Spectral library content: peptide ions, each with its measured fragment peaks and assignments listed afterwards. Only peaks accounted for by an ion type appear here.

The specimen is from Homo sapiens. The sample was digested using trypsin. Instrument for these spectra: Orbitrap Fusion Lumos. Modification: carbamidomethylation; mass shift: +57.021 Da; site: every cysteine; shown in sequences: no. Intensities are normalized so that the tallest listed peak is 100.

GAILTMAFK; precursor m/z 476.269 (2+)
101.070 | 12 "a_2+"
120.080 | 100 "imm(F)"
129.065 | 7 "b_2+"
129.102 | 24 "y_1-H2O+"
130.085 | 8 "y_1-NH3+"
147.112 | 24 "y_1+"
242.150 | 18 "b_3+"
276.168 | 5 "y_2-H2O+"
294.181 | 24 "y_2+"
304.132 | 10 "int. TMA"
365.218 | 13 "y_3+"
417.217 | 6 "int. LTMA"
496.259 | 15 "y_4+"
597.306 | 52 "y_5+"
692.381 | 10 "y_6-H2O+"
710.389 | 54 "y_6+"
805.457 | 24 "y_7-H2O+"
823.476 | 8 "y_7+"
Certainty: 99%